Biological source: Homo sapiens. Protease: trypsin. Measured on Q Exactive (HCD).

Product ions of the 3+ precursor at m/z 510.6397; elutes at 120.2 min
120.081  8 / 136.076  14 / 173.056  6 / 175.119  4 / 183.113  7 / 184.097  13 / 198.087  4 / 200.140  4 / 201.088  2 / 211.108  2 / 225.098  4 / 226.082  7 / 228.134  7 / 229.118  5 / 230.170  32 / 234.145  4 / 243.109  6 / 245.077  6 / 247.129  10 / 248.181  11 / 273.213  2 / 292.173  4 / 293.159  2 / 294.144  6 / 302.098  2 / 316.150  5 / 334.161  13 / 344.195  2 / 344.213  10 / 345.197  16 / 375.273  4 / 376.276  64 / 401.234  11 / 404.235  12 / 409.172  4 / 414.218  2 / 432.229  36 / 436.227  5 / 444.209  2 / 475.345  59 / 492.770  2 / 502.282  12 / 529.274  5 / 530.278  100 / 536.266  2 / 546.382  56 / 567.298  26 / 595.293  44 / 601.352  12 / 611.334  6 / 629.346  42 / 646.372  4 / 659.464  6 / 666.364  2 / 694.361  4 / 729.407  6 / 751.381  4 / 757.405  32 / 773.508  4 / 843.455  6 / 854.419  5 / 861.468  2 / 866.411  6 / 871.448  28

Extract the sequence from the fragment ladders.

The precursor m/z of 510.6397 at charge 3+ translates to a neutral mass of 1528.897 Da.

y series from the C-terminal end, starting value H2O + H+ (19.018):
y1 376.276: +357.258 = K(+229.16)
y2 475.345: +99.069 = V
y3 546.382: +71.037 = A
y4 659.464: +113.082 = L/I
y5 773.508: +114.044 = N
Subtract the last y ion from the whole peptide (MH+): 756.40 = a gap, not read here

b fragments, read from the N-terminus, starting with one proton (1.007):
b1 344.213: +343.206 = N with the terminal +229.16
b2 401.234: +57.021 = G
b3 530.278: +129.044 = E
b4 629.346: +99.068 = V
b5 757.405: +128.059 = Q
b6 871.448: +114.043 = N

Answer: the peptide is (tmt)-NGEVQNLAVK(tmt), with calculated mass 1528.898 Da. These steps cannot tell L from I.

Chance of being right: 99%
Ion assignments: 376.276 is y1 +K(tmt) | 475.345 is y2 +V | 546.382 is y3 +A | 659.464 is y4 +L | 773.508 is y5 +N | 344.213 is b1 +(tmt)-N | 401.234 is b2 +G | 530.278 is b3 +E | 629.346 is b4 +V | 757.405 is b5 +Q | 871.448 is b6 +N | 611.334 is b4-H2O | 854.419 is b6-NH3 | 502.282 is a3 | 601.352 is a4 | 729.407 is a5 | 843.455 is a6 | 200.140 is internal-VQ-CO | 211.108 is internal-EV-H2O | 228.134 is internal-VQ | 229.118 is internal-EV | 243.109 is internal-QN | 230.170 is intact tag